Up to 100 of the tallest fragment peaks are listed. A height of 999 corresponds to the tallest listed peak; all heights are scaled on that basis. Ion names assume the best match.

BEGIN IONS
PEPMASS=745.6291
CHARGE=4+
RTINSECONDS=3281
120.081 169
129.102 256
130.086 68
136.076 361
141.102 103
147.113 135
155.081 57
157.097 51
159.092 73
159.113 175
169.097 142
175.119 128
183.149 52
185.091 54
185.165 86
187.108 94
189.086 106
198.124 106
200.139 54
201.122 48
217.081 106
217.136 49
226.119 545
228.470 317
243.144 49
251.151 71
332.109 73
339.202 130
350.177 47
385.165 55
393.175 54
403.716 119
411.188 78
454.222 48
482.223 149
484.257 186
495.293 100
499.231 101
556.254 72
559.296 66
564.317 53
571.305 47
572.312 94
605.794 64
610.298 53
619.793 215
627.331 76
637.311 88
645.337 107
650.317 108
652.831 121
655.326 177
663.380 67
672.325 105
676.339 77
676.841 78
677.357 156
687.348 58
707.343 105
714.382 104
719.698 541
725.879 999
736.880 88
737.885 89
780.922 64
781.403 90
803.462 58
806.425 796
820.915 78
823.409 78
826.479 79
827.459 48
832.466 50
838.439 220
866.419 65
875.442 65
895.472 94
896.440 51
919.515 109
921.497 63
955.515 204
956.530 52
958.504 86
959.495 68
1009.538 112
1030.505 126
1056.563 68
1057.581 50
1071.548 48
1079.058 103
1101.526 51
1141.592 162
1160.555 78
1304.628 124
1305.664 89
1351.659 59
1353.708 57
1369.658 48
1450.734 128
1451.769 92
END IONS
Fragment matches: y1 +R (175.119), y5^2 (243.144), y6 +S (572.312), y8 +PH (806.425), y8^2 (403.716), y9 +L (919.515), y10 +H (1056.563), y11^2 +A (564.317), y13 +PE (1353.708), y13^2 (677.357), y14 +P (1450.734), y14^2 (725.879), y14^3 (484.257), y16^2 +PQ (838.439), y16^3 (559.296), y20^2 (1030.505), y20^3 (687.348), y21^2 +P (1079.058), y21^3 (719.698), b5 (499.231), b6 +G (556.254), b7 +V (655.326), b9 +PA (823.409), b14 (1304.628), y15-NH3^2 (781.403), b7-H2O (637.311), a7 (627.331), int(PQL) (339.202), int(PPSE) (411.188), int(PPSEA) (482.223), int(PQLGV) (495.293), int(PPEAHL) (645.337)
Candidate peptides:
1. GCPQLGVPAPPSEAPQPPEAHLPHSAAPAR	99%
Mods: none; Formula: C131H203N39O39S; Mass error: +1.7 ppm; Matched intensity: 44%; Cleavages seen: 15 of 29; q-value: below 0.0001; Source protein: DNA-directed RNA polymerase, mitochondrial (POLRMT, O00411); Organism: Homo sapiens; Precursor neutral mass: 2978.487 Da

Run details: The origin of the sample is Homo sapiens. Sample conditions: strain: HEK-293T; material: nuclear extract; extract: mNeonGreen-Trap immunoprecipitation. The digesting enzyme was trypsin. The mass spectrometer used was Orbitrap Exploris 480, with HCD as the fragmentation method.